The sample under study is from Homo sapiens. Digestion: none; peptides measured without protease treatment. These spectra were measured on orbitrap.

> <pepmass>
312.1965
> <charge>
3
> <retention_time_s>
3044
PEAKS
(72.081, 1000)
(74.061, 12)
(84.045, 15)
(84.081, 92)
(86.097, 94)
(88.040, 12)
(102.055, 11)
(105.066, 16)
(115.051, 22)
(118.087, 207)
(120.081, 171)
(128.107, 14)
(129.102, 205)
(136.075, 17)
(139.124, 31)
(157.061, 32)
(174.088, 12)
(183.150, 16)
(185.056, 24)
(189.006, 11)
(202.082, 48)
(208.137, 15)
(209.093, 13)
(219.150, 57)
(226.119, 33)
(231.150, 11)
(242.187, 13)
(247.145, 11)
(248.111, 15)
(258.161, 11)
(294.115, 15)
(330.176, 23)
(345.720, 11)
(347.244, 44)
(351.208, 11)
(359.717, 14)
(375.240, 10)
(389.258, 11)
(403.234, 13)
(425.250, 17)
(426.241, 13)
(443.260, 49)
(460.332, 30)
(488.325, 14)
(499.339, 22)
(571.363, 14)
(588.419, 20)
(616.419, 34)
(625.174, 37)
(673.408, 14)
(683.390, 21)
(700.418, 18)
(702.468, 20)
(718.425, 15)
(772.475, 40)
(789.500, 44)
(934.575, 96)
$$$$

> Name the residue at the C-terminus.
Valine, V.

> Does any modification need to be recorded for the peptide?
No, nothing to report.

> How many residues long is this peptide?
Peptide length = 8 residues.

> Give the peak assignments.
imm. V 72.081 | imm. K-NH3 84.081 | imm. L/I 86.097 | y1 118.087 | imm. F 120.081 | a2 174.088 | b2-NH3 185.056 | b2 202.082 | int(FV-CO) 219.150 | int(KI) 242.187 | int(FV) 247.145 | b3 330.176 | b6-NH3 2+ 351.208 | b6 2+ 359.717 | int(KFV) 375.240 | int(IKF) 389.258 | b4-H2O 425.250 | b4-NH3 426.241 | b4 443.260 | int(IKFV) 488.325 | b5 571.363 | b6-H2O 700.418 | b6 718.425 | p 934.575

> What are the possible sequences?
SNKIKFVV (confidence 0.99)

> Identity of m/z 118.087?
The peak at m/z 118.087 is the ion y1, which here means the last residue (V), charge 1+.